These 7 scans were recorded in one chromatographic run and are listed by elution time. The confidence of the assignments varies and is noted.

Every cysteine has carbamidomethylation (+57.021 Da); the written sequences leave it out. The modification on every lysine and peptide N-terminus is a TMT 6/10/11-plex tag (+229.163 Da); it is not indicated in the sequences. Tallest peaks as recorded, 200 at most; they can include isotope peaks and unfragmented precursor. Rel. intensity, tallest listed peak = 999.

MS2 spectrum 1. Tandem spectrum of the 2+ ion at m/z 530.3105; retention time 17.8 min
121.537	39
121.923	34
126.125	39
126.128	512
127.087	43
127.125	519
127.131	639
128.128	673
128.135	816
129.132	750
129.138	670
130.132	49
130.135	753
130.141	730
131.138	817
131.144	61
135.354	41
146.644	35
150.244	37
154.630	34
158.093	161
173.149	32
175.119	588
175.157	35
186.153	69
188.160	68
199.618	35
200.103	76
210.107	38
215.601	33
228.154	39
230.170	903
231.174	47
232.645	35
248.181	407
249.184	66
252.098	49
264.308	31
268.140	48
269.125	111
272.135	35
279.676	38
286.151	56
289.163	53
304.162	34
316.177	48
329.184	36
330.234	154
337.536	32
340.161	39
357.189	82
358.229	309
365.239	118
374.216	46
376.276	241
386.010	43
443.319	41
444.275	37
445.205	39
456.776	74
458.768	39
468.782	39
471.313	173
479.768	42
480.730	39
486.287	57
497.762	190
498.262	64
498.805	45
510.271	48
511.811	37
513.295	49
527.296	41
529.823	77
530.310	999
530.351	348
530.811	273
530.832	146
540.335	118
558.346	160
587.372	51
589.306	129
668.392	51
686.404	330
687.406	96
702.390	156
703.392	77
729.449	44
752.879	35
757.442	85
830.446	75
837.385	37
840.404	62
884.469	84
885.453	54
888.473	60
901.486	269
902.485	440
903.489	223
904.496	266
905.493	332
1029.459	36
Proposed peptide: QLSQAQR
P(correct): 0.99
Fragment annotation: 126.125 (tag reporter), 126.128 (tag reporter), 127.125 (tag reporter), 127.131 (tag reporter), 128.128 (tag reporter), 128.135 (tag reporter), 129.132 (tag reporter), 129.138 (tag reporter), 130.132 (tag reporter), 130.135 (tag reporter), 130.141 (tag reporter), 131.138 (tag reporter), 131.144 (tag reporter), 158.093 (y1-NH3), 175.119 (y1), 230.170 (whole tag), 231.174 (whole tag 13C), 286.151 (y2-NH3), 329.184 (int(LSQ)), 330.234 (a1), 357.189 (y3-NH3), 358.229 (b1), 374.216 (y3), 443.319 (a2), 471.313 (b2), 530.310 (precursor^2), 530.811 (precursor^2 13C), 540.335 (b3-H2O), 558.346 (b3), 589.306 (y5), 668.392 (b4-H2O), 686.404 (b4), 687.406 (b4 13C), 702.390 (y6), 703.392 (y6 13C), 729.449 (a5), 757.442 (b5)

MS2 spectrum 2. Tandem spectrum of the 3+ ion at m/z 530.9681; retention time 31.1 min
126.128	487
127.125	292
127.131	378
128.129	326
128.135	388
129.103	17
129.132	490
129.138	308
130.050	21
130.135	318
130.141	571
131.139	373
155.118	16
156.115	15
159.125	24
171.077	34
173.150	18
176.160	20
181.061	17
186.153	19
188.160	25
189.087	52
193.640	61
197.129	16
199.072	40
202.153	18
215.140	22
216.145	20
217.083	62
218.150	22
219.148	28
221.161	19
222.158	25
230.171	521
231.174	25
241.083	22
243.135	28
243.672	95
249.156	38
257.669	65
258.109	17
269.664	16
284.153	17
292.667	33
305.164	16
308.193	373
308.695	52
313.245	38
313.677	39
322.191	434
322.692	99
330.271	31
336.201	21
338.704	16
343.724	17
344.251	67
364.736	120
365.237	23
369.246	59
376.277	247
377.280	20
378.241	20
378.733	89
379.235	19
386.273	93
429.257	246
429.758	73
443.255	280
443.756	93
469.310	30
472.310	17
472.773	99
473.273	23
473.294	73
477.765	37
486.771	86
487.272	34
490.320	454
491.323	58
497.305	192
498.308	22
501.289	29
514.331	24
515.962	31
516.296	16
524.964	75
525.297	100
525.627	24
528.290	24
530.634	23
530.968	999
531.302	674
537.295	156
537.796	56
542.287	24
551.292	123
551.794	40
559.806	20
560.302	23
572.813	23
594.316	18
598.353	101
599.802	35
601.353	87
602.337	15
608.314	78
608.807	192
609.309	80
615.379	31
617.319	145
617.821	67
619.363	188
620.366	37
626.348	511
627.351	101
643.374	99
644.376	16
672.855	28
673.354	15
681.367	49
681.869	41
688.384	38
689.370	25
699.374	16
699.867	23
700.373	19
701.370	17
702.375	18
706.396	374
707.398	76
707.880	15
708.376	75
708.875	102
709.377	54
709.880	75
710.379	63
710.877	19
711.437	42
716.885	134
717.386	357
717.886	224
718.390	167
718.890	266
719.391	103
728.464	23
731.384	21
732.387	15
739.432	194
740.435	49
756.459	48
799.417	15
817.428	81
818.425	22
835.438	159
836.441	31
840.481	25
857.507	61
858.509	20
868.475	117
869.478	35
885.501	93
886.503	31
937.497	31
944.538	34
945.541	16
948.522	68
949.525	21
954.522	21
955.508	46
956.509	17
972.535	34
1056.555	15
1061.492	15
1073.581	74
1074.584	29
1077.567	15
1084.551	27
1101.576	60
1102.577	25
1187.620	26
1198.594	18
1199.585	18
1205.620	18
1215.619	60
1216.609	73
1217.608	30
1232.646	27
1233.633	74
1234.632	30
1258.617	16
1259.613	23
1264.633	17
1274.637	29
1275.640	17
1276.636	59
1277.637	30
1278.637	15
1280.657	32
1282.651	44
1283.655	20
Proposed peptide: RQELESENK
P(correct): 0.99
Fragment annotation: 126.128 (tag reporter), 127.125 (tag reporter), 127.131 (tag reporter), 128.129 (tag reporter), 128.135 (tag reporter), 129.132 (tag reporter), 129.138 (tag reporter), 130.135 (tag reporter), 130.141 (tag reporter), 131.139 (tag reporter), 189.087 (int(ES-CO)), 193.640 (b1^2), 199.072 (int(ES-H2O)), 215.140 (int(EL-CO)), 217.083 (int(ES)), 230.171 (whole tag), 231.174 (whole tag 13C), 243.135 (int(EL)), 249.156 (b2-NH3^2), 257.669 (b2^2), 258.109 (int(QE)), 313.677 (b3-NH3^2), 322.191 (b3^2), 322.692 (b3^2 13C), 376.277 (y1), 377.280 (y1 13C), 378.733 (b4^2), 379.235 (b4^2 13C), 386.273 (b1), 443.255 (b5^2), 443.756 (b5^2 13C), 472.310 (y2-H2O), 473.294 (y2-NH3), 477.765 (b6-H2O^2), 486.771 (b6^2), 487.272 (b6^2 13C), 490.320 (y2), 491.323 (y2 13C), 497.305 (b2-NH3), 498.308 (b2-NH3 13C), 514.331 (b2), 524.964 (precursor-H2O^3), 525.297 (precursor-NH3^3), 525.627 (precursor-NH3^3 13C), 530.968 (precursor^3), 531.302 (precursor^3 13C), 542.287 (b7-H2O^2), 551.292 (b7^2), 551.794 (b7^2 13C), 594.316 (y8-H2O^2), 599.802 (b8-NH3^2), 601.353 (y3-H2O), 602.337 (y3-NH3), 608.314 (b8^2), 615.379 (a3), 619.363 (y3), 620.366 (y3 13C), 626.348 (b3-NH3), 627.351 (b3-NH3 13C), 643.374 (b3), 644.376 (b3 13C), 688.384 (y4-H2O), 689.370 (y4-NH3), 706.396 (y4), 707.398 (y4 13C), 728.464 (a4), 739.432 (b4-NH3), 740.435 (b4-NH3 13C), 756.459 (b4), 817.428 (y5-H2O), 818.425 (y5-H2O 13C), 835.438 (y5), 836.441 (y5 13C), 857.507 (a5), 858.509 (a5 13C), 868.475 (b5-NH3), 869.478 (b5-NH3 13C), 885.501 (b5), 886.503 (b5 13C), 944.538 (a6), 945.541 (a6 13C), 948.522 (y6), 949.525 (y6 13C), 954.522 (b6-H2O), 955.508 (b6-NH3), 956.509 (b6-NH3 13C), 972.535 (b6), 1073.581 (a7), 1074.584 (a7 13C), 1077.567 (y7), 1084.551 (b7-NH3), 1101.576 (b7), 1102.577 (b7 13C), 1187.620 (y8-H2O), 1198.594 (b8-NH3), 1205.620 (y8), 1215.619 (b8)

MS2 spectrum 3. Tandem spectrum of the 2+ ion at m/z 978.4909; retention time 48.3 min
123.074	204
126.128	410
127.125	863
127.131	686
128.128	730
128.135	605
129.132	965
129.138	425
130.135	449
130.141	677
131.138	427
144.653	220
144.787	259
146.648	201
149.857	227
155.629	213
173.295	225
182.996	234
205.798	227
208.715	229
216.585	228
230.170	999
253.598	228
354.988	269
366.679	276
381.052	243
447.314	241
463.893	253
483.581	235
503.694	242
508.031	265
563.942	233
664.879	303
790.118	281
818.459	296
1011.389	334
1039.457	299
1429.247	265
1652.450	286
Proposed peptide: SGSYENGDVGEGQAK
P(correct): 0.60
Fragment annotation: 126.128 (tag reporter), 127.125 (tag reporter), 127.131 (tag reporter), 128.128 (tag reporter), 128.135 (tag reporter), 129.132 (tag reporter), 129.138 (tag reporter), 130.135 (tag reporter), 130.141 (tag reporter), 131.138 (tag reporter), 230.170 (whole tag), 447.314 (y2), 818.459 (y6), 1039.457 (b8)

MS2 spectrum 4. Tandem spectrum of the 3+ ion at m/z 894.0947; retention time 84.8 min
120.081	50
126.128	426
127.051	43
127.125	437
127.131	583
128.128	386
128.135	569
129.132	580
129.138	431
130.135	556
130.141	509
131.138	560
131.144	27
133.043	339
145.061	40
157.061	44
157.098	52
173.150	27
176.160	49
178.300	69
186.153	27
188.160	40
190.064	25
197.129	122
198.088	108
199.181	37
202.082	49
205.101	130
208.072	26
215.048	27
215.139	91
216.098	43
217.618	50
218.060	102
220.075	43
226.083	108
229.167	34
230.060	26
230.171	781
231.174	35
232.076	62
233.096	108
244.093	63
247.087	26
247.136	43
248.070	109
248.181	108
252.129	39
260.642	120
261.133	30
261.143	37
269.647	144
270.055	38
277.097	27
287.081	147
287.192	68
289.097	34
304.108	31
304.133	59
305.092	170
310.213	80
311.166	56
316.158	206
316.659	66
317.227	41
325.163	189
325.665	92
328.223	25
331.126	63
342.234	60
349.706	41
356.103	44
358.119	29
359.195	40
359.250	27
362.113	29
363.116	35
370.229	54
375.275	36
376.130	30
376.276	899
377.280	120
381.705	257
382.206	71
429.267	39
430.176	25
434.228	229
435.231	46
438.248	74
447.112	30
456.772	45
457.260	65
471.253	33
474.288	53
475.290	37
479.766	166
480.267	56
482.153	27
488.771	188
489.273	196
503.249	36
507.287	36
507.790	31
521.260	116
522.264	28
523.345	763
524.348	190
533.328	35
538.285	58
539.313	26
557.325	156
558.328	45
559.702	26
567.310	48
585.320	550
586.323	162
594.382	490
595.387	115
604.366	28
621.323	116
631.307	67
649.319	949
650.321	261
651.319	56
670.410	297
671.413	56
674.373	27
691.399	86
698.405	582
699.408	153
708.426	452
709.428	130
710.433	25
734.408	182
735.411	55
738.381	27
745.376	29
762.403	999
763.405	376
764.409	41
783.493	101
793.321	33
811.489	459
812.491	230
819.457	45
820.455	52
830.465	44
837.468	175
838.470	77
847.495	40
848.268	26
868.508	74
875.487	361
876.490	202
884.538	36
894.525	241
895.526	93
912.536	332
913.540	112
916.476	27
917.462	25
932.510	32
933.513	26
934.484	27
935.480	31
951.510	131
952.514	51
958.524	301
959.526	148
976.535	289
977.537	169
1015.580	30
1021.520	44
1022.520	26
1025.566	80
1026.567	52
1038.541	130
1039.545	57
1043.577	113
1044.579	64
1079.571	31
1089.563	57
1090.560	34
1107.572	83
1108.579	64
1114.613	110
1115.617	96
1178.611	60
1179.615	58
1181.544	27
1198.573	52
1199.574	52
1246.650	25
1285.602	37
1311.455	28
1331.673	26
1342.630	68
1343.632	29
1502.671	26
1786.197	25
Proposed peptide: GM[Oxidation]SQLITMACGSCSNENAFK
P(correct): 0.99
Fragment annotation: 120.081 (F immonium), 126.128 (tag reporter), 127.051 (int(GS-H2O)), 127.125 (tag reporter), 127.131 (tag reporter), 128.128 (tag reporter), 128.135 (tag reporter), 129.132 (tag reporter), 129.138 (tag reporter), 130.135 (tag reporter), 130.141 (tag reporter), 131.138 (tag reporter), 131.144 (tag reporter), 133.043 (C(cam) immonium), 145.061 (int(GS)), 190.064 (int(CG-CO)), 197.129 (int(IT-H2O)), 198.088 (int(SQ-H2O)), 202.082 (int(SN)), 205.101 (int(TM-CO)), 215.139 (int(IT)), 216.098 (int(SQ)), 218.060 (int(CG)), 220.075 (int(SC-CO)), 226.083 (int(NE-H2O)), 230.060 (int(SC-H2O)), 230.171 (whole tag), 231.174 (whole tag 13C), 232.076 (int(AC)), 233.096 (int(TM)), 244.093 (int(NE)), 248.070 (int(SC)), 287.081 (int(CGS-H2O)), 287.192 (b1), 289.097 (int(ACG)), 304.133 (int(TMA)), 305.092 (int(CGS)), 310.213 (int(LIT-H2O)), 328.223 (int(LIT)), 331.126 (int(SNE)), 359.250 (y1-NH3), 362.113 (int(CSN)), 363.116 (int(MAC)), 370.229 (b2-CH4SO), 376.130 (int(ACGS)), 376.276 (y1), 377.280 (y1 13C), 434.228 (b2), 435.231 (b2 13C), 457.260 (b3-CH4SO), 503.249 (b3-H2O), 521.260 (b3), 522.264 (b3 13C), 523.345 (y2), 524.348 (y2 13C), 585.320 (b4-CH4SO), 586.323 (b4-CH4SO 13C), 594.382 (y3), 595.387 (y3 13C), 621.323 (a4), 631.307 (b4-H2O), 649.319 (b4), 650.321 (b4 13C), 651.319 (b4 13C2), 691.399 (y4-NH3), 698.405 (b5-CH4SO), 699.408 (b5-CH4SO 13C), 708.426 (y4), 709.428 (y4 13C), 710.433 (y4 13C2), 734.408 (a5), 735.411 (a5 13C), 745.376 (b5-NH3), 762.403 (b5), 763.405 (b5 13C), 764.409 (b5 13C2), 811.489 (b6-CH4SO), 812.491 (b6-CH4SO 13C), 819.457 (y5-H2O), 837.468 (y5), 838.470 (y5 13C), 847.495 (a6), 875.487 (b6), 876.490 (b6 13C), 912.536 (b7-CH4SO), 913.540 (b7-CH4SO 13C), 934.484 (y6-NH3), 935.480 (y6-NH3 13C), 951.510 (y6), 952.514 (y6 13C), 958.524 (b7-H2O), 959.526 (b7-H2O 13C), 976.535 (b7), 977.537 (b7 13C), 1021.520 (y7-NH3), 1022.520 (y7-NH3 13C), 1038.541 (y7), 1039.545 (y7 13C), 1043.577 (b8-CH4SO), 1044.579 (b8-CH4SO 13C), 1089.563 (b8-H2O), 1090.560 (b8-H2O 13C), 1107.572 (b8), 1108.579 (b8 13C), 1114.613 (b9-CH4SO), 1115.617 (b9-CH4SO 13C), 1178.611 (b9), 1179.615 (b9 13C), 1181.544 (y8-NH3), 1198.573 (y8), 1199.574 (y8 13C), 1285.602 (y9), 1331.673 (b11-CH4SO), 1342.630 (y10), 1343.632 (y10 13C), 1502.671 (y11)

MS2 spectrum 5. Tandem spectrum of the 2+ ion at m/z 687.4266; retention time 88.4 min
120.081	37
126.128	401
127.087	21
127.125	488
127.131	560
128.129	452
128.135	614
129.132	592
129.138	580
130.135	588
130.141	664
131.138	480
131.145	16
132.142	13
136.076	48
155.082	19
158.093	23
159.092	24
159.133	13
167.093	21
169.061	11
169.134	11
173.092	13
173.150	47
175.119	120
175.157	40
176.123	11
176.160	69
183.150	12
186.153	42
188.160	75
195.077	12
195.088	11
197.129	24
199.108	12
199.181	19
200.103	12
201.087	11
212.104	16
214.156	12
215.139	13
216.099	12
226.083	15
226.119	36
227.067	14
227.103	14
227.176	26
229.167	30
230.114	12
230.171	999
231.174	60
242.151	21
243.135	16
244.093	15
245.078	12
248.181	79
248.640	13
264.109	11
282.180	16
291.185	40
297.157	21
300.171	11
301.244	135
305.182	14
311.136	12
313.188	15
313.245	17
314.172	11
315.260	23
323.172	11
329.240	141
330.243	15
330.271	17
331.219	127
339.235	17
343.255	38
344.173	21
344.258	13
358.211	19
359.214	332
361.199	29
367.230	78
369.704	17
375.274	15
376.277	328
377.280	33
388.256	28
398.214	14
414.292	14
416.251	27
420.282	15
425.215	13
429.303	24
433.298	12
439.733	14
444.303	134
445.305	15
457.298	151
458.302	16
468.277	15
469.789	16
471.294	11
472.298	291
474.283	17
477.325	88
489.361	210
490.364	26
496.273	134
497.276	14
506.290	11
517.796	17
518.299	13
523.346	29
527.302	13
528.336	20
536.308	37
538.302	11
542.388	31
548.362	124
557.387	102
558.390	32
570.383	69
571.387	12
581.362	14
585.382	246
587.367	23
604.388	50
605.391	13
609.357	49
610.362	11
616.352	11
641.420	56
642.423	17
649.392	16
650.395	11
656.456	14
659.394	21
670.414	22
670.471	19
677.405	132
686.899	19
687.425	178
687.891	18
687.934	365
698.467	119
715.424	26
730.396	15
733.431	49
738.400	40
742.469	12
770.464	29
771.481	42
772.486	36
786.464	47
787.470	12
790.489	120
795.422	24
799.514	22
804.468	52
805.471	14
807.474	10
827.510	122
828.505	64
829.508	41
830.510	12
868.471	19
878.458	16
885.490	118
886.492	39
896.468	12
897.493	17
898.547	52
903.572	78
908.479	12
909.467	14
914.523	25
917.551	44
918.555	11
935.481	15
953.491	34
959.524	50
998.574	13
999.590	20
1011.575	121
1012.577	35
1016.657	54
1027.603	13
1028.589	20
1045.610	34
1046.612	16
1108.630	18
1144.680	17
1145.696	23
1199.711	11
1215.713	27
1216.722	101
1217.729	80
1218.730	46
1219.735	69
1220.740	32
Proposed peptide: VQLAEDLK
P(correct): 0.99
Fragment annotation: 126.128 (tag reporter), 127.125 (tag reporter), 127.131 (tag reporter), 128.129 (tag reporter), 128.135 (tag reporter), 129.132 (tag reporter), 129.138 (tag reporter), 130.135 (tag reporter), 130.141 (tag reporter), 131.138 (tag reporter), 131.145 (tag reporter), 132.142 (tag reporter 13C), 230.171 (whole tag), 231.174 (whole tag 13C), 301.244 (a1), 313.188 (int(QLA)), 314.172 (int(LAE)), 329.240 (b1), 330.243 (b1 13C), 358.211 (y4-H2O^2), 376.277 (y1), 377.280 (y1 13C), 429.303 (a2), 457.298 (b2), 458.302 (b2 13C), 489.361 (y2), 490.364 (y2 13C), 542.388 (a3), 570.383 (b3), 571.387 (b3 13C), 587.367 (y3-NH3), 604.388 (y3), 605.391 (y3 13C), 641.420 (b4), 642.423 (b4 13C), 687.425 (precursor^2), 715.424 (y4-H2O), 733.431 (y4), 742.469 (a5), 770.464 (b5), 786.464 (y5-H2O), 787.470 (y5-H2O 13C), 804.468 (y5), 805.471 (y5 13C), 868.471 (b6-NH3), 885.490 (b6), 886.492 (b6 13C), 917.551 (y6), 918.555 (y6 13C), 998.574 (b7), 1027.603 (y7-H2O), 1028.589 (y7-NH3), 1045.610 (y7), 1046.612 (y7 13C)

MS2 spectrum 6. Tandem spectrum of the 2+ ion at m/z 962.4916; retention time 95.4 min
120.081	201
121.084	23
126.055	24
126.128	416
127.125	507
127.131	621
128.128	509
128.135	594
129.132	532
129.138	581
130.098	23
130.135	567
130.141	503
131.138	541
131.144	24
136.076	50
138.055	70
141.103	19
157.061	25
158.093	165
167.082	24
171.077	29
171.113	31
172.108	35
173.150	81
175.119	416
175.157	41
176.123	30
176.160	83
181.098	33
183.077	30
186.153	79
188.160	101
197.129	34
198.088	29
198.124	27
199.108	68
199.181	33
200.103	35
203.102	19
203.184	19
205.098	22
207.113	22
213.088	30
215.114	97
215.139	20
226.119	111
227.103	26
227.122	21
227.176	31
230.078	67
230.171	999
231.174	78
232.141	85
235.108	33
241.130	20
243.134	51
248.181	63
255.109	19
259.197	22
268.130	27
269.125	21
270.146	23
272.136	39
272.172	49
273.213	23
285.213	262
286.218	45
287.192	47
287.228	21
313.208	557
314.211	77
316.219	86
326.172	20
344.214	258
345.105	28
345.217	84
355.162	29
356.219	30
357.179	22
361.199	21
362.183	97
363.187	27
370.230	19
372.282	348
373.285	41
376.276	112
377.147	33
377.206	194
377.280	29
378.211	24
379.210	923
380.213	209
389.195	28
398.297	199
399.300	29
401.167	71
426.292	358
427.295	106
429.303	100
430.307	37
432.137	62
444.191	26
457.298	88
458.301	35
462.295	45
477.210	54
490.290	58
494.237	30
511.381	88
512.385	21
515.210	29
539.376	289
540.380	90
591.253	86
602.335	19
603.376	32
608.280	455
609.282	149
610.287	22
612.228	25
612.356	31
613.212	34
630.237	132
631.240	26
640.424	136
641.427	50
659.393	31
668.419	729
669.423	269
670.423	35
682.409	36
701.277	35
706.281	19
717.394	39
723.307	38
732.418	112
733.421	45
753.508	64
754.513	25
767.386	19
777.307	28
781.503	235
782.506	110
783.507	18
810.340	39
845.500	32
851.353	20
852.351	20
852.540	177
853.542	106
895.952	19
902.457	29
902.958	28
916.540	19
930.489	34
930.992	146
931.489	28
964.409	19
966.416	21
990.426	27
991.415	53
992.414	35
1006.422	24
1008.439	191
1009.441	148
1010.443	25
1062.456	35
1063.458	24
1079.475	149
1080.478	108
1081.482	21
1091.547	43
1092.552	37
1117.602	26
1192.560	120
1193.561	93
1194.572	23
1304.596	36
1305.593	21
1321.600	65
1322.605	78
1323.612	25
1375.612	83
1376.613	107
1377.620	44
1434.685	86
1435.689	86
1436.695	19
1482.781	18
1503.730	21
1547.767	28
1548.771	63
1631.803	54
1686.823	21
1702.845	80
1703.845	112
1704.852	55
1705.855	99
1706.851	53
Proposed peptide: M[Oxidation]ILEIAPTSDNDFGR
P(correct): 0.99
Fragment annotation: 120.081 (F immonium), 121.084 (F immonium 13C), 126.128 (tag reporter), 127.125 (tag reporter), 127.131 (tag reporter), 128.128 (tag reporter), 128.135 (tag reporter), 129.132 (tag reporter), 129.138 (tag reporter), 130.135 (tag reporter), 130.141 (tag reporter), 131.138 (tag reporter), 131.144 (tag reporter), 158.093 (y1-NH3), 175.119 (y1), 176.123 (y1 13C), 215.114 (y2-NH3), 230.171 (whole tag), 231.174 (whole tag 13C), 232.141 (y2), 270.146 (int(APT)), 345.105 (int(DND)), 356.219 (int(ILE)), 357.179 (int(APTS)), 361.199 (y3-H2O), 362.183 (y3-NH3), 363.187 (y3-NH3 13C), 377.147 (int(NDF)), 377.206 (b1), 378.211 (b1 13C), 379.210 (y3), 380.213 (y3 13C), 401.167 (int(PTSD)), 426.292 (b2-CH4SO), 427.295 (b2-CH4SO 13C), 432.137 (int(SDND)), 462.295 (a2), 477.210 (y4-NH3), 490.290 (b2), 494.237 (y4), 515.210 (int(PTSDN)), 539.376 (b3-CH4SO), 540.380 (b3-CH4SO 13C), 591.253 (y5-NH3), 603.376 (b3), 608.280 (y5), 609.282 (y5 13C), 610.287 (y5 13C2), 630.237 (int(PTSDND)), 631.240 (int(PTSDND) 13C), 668.419 (b4-CH4SO), 669.423 (b4-CH4SO 13C), 670.423 (b4-CH4SO 13C2), 706.281 (y6-NH3), 723.307 (y6), 732.418 (b4), 733.421 (b4 13C), 781.503 (b5-CH4SO), 782.506 (b5-CH4SO 13C), 783.507 (b5-CH4SO 13C2), 810.340 (y7), 845.500 (b5), 852.540 (b6-CH4SO), 853.542 (b6-CH4SO 13C), 916.540 (b6), 930.489 (precursor-CH4SO^2), 990.426 (y9-H2O), 991.415 (y9-NH3), 992.414 (y9-NH3 13C), 1008.439 (y9), 1009.441 (y9 13C), 1010.443 (y9 13C2), 1062.456 (y10-NH3), 1063.458 (y10-NH3 13C), 1079.475 (y10), 1080.478 (y10 13C), 1081.482 (y10 13C2), 1192.560 (y11), 1193.561 (y11 13C), 1194.572 (y11 13C2), 1321.600 (y12), 1322.605 (y12 13C), 1323.612 (y12 13C2), 1434.685 (y13), 1435.689 (y13 13C), 1436.695 (y13 13C2), 1547.767 (y14)

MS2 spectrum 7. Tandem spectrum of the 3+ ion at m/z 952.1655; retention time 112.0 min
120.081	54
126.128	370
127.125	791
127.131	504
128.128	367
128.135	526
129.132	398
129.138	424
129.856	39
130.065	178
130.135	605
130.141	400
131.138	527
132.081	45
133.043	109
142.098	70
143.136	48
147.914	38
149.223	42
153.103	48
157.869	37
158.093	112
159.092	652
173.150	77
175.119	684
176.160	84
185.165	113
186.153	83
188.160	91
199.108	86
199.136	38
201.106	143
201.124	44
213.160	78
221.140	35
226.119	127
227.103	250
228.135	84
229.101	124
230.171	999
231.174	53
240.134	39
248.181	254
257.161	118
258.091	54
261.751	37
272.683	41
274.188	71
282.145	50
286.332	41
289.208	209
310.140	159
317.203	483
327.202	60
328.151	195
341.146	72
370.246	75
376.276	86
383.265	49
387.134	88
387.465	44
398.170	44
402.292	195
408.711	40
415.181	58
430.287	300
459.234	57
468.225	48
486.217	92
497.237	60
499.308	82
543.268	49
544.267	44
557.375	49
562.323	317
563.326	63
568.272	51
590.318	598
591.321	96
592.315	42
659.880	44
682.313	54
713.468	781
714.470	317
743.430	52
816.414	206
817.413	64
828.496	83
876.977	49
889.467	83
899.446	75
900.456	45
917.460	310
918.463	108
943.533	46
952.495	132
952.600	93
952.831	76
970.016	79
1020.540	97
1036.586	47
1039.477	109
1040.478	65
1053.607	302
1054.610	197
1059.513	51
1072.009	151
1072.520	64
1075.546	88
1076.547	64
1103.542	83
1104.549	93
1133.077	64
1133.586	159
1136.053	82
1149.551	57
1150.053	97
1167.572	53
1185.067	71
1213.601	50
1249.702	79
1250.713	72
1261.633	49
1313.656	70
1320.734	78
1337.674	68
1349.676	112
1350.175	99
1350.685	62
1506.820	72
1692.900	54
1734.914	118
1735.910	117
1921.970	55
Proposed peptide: SLCPETWPMWAGRPQDGVAVLVR
P(correct): 0.99
Fragment annotation: 126.128 (tag reporter), 127.125 (tag reporter), 127.131 (tag reporter), 128.128 (tag reporter), 128.135 (tag reporter), 129.132 (tag reporter), 129.138 (tag reporter), 130.135 (tag reporter), 130.141 (tag reporter), 131.138 (tag reporter), 133.043 (C(cam) immonium), 158.093 (y1-NH3), 159.092 (W immonium), 175.119 (y1), 185.165 (int(VL-CO)), 199.108 (int(PE-CO)), 201.106 (int(PM-CO)), 213.160 (int(VL)), 226.119 (int(PQ)), 227.103 (int(PE)), 228.135 (int(GVA)), 229.101 (int(PM)), 230.171 (whole tag), 231.174 (whole tag 13C), 257.161 (y2-NH3), 258.091 (int(CP)), 274.188 (y2), 289.208 (a1), 310.140 (int(PET-H2O)), 317.203 (b1), 327.202 (int(GVAV)), 328.151 (int(PET)), 341.146 (int(PQD)), 370.246 (y3-NH3), 383.265 (int(VAVL)), 387.134 (int(CPE)), 398.170 (int(PQDG)), 402.292 (a2), 415.181 (int(WPM)), 430.287 (b2), 486.217 (int(PMWA)), 497.237 (int(PQDGV)), 557.375 (y5), 562.323 (a3), 563.326 (a3 13C), 568.272 (int(PQDGVA)), 590.318 (b3), 591.321 (b3 13C), 713.468 (y7), 714.470 (y7 13C), 816.414 (b5), 817.413 (b5 13C), 828.496 (y8), 889.467 (a6), 899.446 (b6-H2O), 900.456 (b6-H2O 13C), 917.460 (b6), 918.463 (b6 13C), 1036.586 (y10-NH3), 1053.607 (y10), 1054.610 (y10 13C), 1075.546 (y19-H2O^2), 1103.542 (b7), 1104.549 (b7 13C), 1133.077 (y20^2), 1133.586 (y20^2 13C), 1149.551 (b18^2), 1150.053 (b18^2 13C), 1185.067 (b19^2), 1249.702 (y12-NH3), 1250.713 (y12-NH3 13C), 1320.734 (y13-NH3), 1506.820 (y14-NH3), 1734.914 (y16-NH3), 1735.910 (y16-NH3 13C)

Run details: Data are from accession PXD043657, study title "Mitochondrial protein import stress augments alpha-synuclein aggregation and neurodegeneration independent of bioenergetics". organism=Mus musculus. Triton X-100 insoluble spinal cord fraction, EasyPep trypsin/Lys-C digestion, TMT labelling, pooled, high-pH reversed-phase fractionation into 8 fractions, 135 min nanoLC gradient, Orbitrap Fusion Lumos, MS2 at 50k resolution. Sample conditions: material: spinal cord, Triton X-100 insoluble fraction; extract: 0.5% Triton X-100 insoluble fraction. Digested with trypsin. Data were collected on Orbitrap Fusion Lumos.